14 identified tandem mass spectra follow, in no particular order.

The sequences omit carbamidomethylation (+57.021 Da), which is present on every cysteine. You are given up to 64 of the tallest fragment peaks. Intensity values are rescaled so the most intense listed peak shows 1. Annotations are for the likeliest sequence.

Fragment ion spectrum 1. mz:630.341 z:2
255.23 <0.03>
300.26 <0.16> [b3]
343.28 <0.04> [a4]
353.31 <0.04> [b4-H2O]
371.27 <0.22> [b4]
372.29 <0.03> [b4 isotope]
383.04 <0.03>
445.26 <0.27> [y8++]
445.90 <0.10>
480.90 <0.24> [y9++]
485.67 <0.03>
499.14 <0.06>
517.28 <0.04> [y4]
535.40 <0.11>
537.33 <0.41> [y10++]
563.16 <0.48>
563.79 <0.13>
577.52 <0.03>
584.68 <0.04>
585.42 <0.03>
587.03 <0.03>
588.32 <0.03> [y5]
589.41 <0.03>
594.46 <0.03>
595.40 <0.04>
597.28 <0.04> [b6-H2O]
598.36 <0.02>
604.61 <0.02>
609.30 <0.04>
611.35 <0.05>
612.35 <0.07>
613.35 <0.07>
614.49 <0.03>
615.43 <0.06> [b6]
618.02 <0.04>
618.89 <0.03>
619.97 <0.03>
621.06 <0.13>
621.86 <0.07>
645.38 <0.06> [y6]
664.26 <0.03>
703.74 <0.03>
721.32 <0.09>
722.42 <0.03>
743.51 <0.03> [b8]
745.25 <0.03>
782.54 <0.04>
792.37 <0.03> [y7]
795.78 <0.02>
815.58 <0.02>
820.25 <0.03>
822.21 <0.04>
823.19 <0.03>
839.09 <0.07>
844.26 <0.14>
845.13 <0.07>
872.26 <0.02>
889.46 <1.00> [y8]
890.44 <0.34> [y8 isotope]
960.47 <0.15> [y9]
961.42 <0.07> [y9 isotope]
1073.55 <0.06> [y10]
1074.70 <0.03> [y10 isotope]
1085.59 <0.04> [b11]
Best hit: SVIAPFGADQVR, very high
PTMs: none

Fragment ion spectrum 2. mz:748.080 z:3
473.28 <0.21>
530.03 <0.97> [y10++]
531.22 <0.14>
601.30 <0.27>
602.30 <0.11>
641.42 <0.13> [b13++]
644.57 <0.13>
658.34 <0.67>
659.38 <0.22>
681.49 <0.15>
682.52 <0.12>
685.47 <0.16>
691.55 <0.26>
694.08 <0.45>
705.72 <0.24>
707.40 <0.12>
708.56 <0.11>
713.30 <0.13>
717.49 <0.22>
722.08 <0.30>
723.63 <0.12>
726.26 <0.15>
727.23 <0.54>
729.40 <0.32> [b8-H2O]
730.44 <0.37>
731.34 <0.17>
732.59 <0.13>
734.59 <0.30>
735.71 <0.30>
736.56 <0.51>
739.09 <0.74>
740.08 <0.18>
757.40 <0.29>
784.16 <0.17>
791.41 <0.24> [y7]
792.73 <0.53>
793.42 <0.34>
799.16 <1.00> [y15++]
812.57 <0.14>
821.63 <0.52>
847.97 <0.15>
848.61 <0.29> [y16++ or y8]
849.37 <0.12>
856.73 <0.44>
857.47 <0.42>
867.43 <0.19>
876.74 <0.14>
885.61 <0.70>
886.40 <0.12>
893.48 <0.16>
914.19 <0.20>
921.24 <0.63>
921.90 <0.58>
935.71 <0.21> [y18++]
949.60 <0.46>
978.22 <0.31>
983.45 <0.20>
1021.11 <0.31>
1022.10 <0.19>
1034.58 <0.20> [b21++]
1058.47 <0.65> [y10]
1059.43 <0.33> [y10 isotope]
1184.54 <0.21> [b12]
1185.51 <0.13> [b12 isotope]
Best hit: ATSISSVTPIQVPIGPGYIDAR, high
PTMs: none

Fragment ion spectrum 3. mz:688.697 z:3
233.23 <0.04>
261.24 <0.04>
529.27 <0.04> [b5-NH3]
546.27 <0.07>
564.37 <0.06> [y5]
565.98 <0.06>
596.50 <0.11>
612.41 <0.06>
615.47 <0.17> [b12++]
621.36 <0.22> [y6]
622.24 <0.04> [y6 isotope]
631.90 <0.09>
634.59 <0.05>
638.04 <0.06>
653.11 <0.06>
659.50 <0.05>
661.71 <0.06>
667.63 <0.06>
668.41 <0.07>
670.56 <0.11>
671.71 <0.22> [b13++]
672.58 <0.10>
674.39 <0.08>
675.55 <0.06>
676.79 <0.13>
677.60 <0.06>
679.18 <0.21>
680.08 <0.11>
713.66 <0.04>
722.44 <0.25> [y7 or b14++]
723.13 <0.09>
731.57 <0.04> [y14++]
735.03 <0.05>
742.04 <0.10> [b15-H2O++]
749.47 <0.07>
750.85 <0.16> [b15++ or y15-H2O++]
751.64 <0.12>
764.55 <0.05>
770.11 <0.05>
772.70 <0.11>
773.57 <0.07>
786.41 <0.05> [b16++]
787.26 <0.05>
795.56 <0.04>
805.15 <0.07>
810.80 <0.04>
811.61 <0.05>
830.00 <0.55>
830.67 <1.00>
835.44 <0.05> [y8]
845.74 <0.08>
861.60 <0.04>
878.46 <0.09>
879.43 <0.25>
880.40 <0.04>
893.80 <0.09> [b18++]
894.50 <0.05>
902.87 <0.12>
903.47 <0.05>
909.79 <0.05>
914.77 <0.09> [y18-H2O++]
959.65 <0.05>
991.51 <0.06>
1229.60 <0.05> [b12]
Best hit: FANNVGIDSVLVLTGANTMK, high
PTMs: none

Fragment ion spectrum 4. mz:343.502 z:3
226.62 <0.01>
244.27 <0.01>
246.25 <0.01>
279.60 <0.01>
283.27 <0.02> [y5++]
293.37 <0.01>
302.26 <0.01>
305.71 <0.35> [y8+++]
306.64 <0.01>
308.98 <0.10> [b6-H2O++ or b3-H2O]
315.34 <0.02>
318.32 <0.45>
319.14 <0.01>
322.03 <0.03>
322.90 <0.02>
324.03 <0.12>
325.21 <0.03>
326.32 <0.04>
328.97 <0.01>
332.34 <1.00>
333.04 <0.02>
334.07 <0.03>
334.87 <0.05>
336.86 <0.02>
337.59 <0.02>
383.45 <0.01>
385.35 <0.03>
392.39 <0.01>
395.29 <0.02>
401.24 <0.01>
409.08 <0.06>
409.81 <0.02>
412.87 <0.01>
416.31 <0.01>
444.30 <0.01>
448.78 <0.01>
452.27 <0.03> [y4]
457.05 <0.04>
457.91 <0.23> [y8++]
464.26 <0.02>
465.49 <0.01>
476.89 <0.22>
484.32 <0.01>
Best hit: NPDHIGGYR, high
PTMs: none

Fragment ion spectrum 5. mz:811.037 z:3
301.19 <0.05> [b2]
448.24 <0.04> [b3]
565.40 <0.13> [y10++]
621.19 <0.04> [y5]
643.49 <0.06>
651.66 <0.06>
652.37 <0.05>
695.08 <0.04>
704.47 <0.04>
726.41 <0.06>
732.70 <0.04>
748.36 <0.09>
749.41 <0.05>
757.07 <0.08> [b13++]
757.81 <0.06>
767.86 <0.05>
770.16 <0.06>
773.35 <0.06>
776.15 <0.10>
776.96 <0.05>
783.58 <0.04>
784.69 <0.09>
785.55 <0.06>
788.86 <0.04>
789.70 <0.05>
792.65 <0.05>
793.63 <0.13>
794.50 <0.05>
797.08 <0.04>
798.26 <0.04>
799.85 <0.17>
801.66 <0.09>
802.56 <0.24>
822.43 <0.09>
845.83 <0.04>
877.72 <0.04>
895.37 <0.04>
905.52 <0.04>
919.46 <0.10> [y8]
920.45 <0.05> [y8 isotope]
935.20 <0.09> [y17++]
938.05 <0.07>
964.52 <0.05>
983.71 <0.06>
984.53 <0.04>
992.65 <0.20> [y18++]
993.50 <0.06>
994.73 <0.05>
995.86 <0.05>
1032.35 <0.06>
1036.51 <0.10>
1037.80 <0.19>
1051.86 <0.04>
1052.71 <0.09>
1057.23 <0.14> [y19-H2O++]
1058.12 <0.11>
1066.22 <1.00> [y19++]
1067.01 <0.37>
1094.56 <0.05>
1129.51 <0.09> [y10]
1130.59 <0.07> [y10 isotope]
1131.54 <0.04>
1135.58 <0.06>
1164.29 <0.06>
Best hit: NWFDNSEGHNTPLGLQDMVEK, very high
PTMs: none

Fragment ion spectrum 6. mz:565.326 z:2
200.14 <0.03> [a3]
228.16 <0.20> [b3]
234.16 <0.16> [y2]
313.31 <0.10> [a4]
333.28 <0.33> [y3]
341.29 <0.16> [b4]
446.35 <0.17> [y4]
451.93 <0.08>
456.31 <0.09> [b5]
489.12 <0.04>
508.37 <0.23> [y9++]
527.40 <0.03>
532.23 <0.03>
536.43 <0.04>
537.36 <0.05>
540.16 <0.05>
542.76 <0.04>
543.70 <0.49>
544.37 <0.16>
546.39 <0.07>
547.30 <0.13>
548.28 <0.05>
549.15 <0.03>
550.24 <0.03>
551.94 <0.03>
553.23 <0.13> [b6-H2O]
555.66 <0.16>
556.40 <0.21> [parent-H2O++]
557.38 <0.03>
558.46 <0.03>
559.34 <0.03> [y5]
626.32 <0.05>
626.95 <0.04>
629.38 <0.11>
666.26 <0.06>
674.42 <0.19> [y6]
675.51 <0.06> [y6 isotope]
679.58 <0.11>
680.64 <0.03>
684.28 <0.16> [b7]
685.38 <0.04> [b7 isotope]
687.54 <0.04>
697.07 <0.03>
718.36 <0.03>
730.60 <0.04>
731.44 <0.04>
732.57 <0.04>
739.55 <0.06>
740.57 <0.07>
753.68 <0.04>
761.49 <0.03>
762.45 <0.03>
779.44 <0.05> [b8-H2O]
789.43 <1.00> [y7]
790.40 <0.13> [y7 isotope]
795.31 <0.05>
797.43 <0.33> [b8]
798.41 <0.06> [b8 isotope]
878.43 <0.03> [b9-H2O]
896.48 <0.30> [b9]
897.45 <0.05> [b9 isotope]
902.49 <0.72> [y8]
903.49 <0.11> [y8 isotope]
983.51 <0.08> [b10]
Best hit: GGILDDLIVSK, very high
PTMs: none

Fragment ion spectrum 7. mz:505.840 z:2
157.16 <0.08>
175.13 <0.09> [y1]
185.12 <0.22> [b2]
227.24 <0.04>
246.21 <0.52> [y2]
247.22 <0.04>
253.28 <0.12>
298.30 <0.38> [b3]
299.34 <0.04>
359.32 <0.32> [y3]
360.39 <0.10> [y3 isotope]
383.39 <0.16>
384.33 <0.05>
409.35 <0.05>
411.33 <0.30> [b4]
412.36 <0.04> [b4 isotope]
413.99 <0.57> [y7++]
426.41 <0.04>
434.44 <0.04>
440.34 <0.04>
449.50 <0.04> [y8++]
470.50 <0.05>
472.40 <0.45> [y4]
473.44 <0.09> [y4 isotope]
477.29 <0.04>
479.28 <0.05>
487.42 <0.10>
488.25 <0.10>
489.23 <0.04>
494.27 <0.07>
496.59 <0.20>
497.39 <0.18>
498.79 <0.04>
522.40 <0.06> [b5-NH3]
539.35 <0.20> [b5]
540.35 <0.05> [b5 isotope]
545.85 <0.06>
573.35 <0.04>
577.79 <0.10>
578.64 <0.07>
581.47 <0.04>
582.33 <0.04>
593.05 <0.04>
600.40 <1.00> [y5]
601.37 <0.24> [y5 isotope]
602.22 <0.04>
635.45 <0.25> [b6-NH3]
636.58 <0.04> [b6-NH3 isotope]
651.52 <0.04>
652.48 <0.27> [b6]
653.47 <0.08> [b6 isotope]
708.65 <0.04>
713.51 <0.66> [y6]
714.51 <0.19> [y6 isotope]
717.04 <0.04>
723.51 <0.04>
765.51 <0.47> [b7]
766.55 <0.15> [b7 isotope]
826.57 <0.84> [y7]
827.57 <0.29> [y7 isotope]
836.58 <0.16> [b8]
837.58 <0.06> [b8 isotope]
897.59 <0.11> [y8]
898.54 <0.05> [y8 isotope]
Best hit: IALLQLLAR, very high
PTMs: none

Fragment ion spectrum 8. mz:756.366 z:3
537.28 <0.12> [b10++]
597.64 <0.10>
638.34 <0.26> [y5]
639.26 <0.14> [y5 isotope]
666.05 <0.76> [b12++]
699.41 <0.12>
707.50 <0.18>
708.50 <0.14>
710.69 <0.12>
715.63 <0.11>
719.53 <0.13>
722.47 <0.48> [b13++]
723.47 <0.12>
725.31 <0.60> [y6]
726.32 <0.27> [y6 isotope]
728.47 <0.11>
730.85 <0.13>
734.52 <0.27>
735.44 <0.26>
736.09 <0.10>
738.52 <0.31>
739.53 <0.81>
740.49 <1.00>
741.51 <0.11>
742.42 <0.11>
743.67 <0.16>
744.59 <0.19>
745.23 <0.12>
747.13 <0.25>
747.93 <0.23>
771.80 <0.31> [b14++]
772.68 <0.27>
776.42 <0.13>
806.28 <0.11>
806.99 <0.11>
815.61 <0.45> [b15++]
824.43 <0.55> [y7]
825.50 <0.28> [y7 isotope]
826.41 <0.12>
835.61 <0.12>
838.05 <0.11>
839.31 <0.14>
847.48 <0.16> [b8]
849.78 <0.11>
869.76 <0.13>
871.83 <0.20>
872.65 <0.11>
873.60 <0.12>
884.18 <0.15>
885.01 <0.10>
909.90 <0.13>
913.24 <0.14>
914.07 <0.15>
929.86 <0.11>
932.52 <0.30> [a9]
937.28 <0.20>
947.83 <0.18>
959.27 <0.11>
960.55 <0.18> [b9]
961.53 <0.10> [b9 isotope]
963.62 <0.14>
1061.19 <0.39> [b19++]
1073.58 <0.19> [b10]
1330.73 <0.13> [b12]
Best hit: VSATCAEQLLQEIVSNDDFK, high
PTMs: only the fixed ones

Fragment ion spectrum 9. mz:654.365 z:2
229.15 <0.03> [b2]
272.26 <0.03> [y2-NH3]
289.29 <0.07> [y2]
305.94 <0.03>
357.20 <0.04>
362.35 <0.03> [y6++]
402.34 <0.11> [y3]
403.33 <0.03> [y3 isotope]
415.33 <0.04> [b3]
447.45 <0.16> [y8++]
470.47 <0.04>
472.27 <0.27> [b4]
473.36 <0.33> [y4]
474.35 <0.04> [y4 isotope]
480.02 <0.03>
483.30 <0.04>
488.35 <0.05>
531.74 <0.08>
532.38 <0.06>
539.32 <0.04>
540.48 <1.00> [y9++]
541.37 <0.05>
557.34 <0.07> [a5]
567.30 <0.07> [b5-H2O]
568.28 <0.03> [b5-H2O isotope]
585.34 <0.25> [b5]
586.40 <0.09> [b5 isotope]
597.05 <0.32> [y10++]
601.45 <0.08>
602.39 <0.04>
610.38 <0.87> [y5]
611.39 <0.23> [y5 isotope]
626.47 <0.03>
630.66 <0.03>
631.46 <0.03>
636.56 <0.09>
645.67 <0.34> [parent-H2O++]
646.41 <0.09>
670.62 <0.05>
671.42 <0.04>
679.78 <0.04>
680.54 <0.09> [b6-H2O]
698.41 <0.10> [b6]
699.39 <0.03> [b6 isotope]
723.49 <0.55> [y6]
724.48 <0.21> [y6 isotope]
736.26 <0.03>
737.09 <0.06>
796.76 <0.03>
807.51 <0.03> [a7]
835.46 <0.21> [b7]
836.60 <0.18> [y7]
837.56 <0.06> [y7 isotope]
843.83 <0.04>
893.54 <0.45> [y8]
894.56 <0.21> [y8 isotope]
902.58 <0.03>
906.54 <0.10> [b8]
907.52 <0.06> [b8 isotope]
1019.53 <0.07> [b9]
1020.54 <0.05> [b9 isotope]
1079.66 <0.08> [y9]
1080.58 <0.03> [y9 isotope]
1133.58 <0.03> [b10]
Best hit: DLWGLIHAINR, very high
PTMs: none

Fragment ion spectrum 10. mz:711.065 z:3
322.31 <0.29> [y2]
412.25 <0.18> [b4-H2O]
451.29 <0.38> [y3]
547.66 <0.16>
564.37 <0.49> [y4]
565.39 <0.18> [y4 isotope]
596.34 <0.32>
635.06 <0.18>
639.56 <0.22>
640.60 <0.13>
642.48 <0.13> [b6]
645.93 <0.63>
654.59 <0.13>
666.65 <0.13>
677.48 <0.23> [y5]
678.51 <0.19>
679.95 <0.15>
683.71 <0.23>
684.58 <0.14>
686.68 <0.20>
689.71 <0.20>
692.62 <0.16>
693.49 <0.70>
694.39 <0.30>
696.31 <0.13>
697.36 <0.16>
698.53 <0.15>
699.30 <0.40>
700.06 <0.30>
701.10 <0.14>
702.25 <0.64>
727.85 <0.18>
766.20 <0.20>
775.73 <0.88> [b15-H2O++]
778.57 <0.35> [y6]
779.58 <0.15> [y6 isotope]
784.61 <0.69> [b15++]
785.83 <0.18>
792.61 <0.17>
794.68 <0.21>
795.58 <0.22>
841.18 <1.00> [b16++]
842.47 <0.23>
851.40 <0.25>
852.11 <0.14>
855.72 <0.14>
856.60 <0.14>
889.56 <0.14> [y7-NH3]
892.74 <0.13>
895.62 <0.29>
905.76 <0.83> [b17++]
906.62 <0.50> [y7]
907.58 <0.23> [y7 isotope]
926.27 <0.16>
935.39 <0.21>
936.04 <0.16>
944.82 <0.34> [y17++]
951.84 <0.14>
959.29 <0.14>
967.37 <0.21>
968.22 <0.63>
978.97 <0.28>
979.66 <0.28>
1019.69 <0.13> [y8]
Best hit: NESVIVNGLSVIQTLLEFR, very high
PTMs: none

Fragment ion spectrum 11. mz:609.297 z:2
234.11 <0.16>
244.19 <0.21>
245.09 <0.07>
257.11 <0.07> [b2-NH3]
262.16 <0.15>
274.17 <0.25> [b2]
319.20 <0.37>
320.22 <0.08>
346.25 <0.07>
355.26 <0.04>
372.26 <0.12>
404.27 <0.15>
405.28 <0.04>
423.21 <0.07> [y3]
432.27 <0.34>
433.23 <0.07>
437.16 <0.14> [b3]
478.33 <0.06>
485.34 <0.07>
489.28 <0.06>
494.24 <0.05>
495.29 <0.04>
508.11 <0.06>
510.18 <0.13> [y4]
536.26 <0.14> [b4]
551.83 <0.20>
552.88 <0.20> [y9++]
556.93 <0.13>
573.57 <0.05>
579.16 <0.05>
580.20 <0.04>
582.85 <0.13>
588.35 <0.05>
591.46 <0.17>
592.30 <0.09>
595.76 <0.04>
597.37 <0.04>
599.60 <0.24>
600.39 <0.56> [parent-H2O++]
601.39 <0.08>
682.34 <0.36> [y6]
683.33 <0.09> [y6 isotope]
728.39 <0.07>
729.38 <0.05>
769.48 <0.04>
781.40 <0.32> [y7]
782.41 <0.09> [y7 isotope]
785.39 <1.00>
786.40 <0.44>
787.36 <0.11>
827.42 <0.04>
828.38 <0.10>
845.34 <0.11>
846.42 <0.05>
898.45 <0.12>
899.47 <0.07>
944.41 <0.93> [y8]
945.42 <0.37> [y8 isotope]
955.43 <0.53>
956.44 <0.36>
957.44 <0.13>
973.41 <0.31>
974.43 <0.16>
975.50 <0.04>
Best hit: LCYVATSFEK, very high
PTMs: only the fixed ones

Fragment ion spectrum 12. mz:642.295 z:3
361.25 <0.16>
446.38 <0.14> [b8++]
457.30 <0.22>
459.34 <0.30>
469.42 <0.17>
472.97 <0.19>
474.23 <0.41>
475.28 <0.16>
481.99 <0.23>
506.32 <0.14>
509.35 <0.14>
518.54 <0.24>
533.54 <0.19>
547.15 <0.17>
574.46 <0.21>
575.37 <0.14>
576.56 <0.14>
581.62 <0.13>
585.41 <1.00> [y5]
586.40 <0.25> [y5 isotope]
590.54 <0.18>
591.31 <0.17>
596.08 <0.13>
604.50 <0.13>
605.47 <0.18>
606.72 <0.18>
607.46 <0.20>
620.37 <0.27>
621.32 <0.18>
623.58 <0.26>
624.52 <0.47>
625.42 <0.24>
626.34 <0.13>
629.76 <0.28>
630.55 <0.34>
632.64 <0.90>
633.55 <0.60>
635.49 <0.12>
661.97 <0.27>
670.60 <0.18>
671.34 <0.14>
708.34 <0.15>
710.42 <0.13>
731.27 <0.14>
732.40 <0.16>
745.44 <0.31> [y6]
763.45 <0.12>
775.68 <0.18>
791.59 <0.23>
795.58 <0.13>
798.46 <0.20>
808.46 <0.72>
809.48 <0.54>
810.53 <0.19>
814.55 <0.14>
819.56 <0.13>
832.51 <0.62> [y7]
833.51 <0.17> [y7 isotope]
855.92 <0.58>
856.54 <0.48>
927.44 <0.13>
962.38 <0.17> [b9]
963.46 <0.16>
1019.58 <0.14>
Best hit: MYGHDISSAMSCPLLSR, high
PTMs: only the fixed ones

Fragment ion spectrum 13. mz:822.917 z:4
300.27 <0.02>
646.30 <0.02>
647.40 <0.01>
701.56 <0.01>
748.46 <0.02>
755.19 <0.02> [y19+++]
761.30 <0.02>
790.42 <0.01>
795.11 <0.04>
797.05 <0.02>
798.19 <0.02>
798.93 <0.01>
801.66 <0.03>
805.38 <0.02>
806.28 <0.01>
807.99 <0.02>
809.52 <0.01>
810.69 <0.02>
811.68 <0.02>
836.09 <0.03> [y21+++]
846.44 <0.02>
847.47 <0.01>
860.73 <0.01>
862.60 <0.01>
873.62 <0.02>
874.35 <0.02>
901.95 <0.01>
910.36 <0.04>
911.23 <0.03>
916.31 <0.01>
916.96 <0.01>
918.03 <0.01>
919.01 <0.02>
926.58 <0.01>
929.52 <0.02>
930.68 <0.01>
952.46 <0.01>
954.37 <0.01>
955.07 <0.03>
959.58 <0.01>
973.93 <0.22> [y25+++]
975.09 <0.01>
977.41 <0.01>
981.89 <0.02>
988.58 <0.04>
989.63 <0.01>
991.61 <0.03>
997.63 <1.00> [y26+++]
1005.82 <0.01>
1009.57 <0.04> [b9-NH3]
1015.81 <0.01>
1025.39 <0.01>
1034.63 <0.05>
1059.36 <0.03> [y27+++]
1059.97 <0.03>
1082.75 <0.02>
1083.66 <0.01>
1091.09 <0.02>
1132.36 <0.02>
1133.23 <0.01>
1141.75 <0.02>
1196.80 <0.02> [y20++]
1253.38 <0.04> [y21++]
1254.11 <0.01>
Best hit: LWAGDQILEVNYEDLKDATHDYAIQVLR, very high
PTMs: none

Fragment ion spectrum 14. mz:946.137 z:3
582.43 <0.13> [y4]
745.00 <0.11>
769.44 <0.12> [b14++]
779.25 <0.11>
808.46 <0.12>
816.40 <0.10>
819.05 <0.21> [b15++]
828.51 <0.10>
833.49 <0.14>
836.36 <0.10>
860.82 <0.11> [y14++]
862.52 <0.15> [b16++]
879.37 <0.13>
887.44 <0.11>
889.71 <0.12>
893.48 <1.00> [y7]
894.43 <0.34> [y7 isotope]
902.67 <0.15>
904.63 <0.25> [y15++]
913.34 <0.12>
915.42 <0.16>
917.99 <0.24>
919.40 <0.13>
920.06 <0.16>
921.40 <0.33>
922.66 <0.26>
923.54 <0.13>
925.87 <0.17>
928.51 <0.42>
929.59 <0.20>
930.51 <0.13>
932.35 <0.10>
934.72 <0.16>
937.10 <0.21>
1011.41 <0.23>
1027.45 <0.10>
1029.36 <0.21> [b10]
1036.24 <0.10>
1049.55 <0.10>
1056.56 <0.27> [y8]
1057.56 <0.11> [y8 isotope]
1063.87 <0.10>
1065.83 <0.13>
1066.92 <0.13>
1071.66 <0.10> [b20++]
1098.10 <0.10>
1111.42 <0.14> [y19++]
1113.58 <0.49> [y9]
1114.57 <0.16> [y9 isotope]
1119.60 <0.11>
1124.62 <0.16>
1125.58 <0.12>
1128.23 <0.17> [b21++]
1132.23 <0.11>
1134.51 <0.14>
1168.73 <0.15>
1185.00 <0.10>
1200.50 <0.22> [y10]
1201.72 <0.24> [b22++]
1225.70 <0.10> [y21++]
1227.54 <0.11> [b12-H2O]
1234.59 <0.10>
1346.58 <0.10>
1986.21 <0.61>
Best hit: VDATVETELASEYEVSGYPTLFLFR, high
PTMs: none

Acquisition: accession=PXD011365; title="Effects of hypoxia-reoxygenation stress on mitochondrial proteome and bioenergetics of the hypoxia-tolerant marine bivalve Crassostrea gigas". The sample derives from Magallana gigas. The digestion used trypsin. Fragments were measured at unit resolution, so match them within 0.5 m/z.